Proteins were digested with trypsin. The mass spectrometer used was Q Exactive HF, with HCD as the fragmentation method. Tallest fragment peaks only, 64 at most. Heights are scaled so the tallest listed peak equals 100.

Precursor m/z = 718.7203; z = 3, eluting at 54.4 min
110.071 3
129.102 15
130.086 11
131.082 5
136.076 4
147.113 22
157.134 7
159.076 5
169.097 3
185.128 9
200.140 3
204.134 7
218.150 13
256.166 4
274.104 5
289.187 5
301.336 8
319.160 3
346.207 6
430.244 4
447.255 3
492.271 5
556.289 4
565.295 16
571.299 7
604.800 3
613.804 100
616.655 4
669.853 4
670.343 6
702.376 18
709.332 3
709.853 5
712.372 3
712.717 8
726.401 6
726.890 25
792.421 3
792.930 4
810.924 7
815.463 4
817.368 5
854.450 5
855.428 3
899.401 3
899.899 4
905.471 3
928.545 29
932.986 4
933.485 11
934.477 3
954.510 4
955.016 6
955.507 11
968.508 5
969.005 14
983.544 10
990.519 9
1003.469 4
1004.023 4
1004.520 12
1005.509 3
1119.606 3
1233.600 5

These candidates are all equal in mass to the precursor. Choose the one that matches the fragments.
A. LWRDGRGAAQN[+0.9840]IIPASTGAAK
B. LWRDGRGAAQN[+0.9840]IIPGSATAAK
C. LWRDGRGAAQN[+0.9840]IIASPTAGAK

Option A. In terms of matched b and y ions, the counts are 19 for A, 16 for B and 17 for C.

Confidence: 0.99
Assigned peaks:
129.102	y1-H2O
130.086	y1-NH3
131.082	int. AS-CO
147.113	y1
159.076	int. AS
169.097	int. PA
200.140	y2-H2O
218.150	y2
289.187	y3
346.207	y4
447.255	y5
556.289	b10++
571.299	b4
604.800	b11-H2O++
613.804	b11++
670.343	b12++
702.376	y8
712.717	prec-H2O+++
726.890	b13++
792.421	y17++
792.930	y17++ isotope
810.924	b15++
815.463	y9
854.450	b16++
928.545	y10
933.485	b18++
969.005	b19++
1004.520	b20++